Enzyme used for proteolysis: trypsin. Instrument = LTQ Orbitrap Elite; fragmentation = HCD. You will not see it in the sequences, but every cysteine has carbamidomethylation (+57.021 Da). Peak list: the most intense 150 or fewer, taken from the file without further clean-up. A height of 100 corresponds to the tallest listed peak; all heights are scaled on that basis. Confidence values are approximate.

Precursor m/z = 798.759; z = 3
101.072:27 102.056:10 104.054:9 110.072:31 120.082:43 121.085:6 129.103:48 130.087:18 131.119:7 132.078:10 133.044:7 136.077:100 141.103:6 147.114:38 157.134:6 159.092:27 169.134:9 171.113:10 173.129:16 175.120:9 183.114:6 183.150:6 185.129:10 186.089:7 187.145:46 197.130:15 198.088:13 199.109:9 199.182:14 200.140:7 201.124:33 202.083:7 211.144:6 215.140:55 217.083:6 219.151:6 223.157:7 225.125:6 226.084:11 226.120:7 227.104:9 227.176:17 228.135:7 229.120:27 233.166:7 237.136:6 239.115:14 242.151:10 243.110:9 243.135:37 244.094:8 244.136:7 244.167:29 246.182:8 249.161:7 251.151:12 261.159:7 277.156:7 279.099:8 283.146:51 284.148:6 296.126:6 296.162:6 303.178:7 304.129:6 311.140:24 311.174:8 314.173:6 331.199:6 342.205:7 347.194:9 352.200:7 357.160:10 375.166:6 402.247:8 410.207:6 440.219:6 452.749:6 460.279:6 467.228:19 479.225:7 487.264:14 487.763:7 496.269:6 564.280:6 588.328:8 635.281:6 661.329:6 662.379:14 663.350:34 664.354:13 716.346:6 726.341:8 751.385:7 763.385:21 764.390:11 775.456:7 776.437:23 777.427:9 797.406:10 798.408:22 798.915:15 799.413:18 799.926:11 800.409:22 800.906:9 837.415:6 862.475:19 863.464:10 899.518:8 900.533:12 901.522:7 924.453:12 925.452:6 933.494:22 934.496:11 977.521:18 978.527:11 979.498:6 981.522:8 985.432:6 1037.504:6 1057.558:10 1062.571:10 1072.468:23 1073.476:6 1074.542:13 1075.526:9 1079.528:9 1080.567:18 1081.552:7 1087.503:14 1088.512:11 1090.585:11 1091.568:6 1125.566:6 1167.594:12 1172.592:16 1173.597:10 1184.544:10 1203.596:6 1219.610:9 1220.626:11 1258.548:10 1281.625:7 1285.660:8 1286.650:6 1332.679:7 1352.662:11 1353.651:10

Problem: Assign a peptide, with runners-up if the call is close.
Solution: THLDPVIQSALENNSISSELVK [99%]

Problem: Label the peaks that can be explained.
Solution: imm Q (101.072); imm E (102.056); imm H (110.072); y1-H2O (129.103); y1-NH3 (130.087); y1 (147.114); b2 (239.115); y2 (246.182); b3 (352.200); b8++ (452.749); b4 (467.228); b9-H2O++ (487.264); b9-H2O++ isotope (487.763); b9++ (496.269); b5 (564.280); b11++ (588.328); y6 (662.379); b6 (663.350); b6 isotope (664.354); y7 (775.456); b7 (776.437); b10 (1062.571); y10 (1090.585); y11 (1219.610)